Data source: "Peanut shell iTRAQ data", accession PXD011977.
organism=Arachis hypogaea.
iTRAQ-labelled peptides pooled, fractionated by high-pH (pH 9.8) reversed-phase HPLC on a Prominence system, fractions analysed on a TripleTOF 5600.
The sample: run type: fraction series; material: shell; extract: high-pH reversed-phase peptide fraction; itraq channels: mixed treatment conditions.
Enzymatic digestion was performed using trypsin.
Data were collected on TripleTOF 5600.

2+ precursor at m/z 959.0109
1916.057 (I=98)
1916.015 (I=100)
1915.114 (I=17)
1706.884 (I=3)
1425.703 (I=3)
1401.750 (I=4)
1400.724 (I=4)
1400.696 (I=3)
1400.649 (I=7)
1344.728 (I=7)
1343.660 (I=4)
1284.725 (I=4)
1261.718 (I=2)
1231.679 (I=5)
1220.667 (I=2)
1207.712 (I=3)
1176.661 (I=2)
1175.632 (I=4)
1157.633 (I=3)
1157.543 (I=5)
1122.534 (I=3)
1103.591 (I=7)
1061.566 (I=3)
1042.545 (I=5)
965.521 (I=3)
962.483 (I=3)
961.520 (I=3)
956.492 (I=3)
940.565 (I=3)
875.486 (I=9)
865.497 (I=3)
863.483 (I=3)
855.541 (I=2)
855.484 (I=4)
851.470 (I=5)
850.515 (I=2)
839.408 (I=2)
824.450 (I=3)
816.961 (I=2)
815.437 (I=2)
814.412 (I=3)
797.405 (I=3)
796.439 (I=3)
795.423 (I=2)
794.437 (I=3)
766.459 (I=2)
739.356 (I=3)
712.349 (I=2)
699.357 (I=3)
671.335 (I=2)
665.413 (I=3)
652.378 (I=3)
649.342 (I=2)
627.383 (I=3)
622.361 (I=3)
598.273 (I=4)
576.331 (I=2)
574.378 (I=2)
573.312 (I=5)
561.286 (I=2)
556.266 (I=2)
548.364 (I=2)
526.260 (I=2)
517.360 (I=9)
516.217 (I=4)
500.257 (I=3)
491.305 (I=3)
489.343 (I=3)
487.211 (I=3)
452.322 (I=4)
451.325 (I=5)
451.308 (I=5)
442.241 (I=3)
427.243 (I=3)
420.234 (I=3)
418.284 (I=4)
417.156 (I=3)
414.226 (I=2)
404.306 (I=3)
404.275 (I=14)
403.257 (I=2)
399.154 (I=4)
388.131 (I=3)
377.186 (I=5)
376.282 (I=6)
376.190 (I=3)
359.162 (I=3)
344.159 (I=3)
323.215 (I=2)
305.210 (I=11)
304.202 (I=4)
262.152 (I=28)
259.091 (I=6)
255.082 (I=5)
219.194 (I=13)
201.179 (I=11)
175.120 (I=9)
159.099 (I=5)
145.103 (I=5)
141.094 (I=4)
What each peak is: 175.120 y1; 262.152 y2; 305.210 intact tag; 359.162 y3-H2O; 376.282 a1; 404.275 b1; 517.360 b2; 556.266 y5-NH3; 574.378 b3; 796.439 y7-H2O; 797.405 y7-NH3; 875.486 b5; 1042.545 y9; 1103.591 b7; 1231.679 b8; 1343.660 y11; 1344.728 b9; 1400.696 y12
Leading candidate: [iTRAQ8plex]-VIGWDIDQLPVN[Deamidated]SR (speculative)
Precursor neutral mass: 1916.007 Da